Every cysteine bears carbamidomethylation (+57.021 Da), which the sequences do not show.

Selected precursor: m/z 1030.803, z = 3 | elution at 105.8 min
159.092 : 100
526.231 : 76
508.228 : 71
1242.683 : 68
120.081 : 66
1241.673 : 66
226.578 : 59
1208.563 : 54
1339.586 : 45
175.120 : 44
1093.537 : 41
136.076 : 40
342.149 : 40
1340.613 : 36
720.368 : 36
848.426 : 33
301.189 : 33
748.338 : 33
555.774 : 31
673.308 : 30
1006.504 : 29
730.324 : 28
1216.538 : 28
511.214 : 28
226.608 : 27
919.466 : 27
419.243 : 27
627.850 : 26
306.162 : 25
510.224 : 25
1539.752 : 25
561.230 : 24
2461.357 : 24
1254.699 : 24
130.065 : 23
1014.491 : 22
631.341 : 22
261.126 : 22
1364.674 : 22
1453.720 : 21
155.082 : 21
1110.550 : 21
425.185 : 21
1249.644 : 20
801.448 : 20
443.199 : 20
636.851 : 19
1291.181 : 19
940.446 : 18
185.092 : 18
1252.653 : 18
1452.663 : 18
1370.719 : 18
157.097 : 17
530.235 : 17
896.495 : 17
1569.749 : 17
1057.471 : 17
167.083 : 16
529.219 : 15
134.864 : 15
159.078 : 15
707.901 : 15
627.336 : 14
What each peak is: 175.12: y1, 306.16: y2, 419.24: y3, 720.37: y6, 848.43: y7, 919.47: y8, 1006.50: y9, 1093.54: y10, 1208.56: y11, 1339.59: y12, 1452.66: y13, 940.45: y17²⁺, 342.15: b3-NH3, 443.20: b4-NH3, 748.34: b7-NH3, 730.32: internal PWSLMD, 120.08: Imm-F, 159.09: Imm-W
Candidate: QMVTTFGMSDIGPWSLMDSSAQSDVIMR (prob. 0.90)
PTMs: none
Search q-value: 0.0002
Measured neutral mass: 3089.387 Da
Stretches of unproven order: Q1-I11, G12-S15, S23-V25

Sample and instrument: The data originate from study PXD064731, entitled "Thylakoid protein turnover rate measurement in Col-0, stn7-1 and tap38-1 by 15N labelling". The specimen is from Arabidopsis thaliana. Recorded for this sample: strain: Col-0; genotype: wild type; treatment: 15N metabolic labelling. The digest was prepared with trypsin. Fragmentation by HCD; spectra measured on Orbitrap Exploris 240.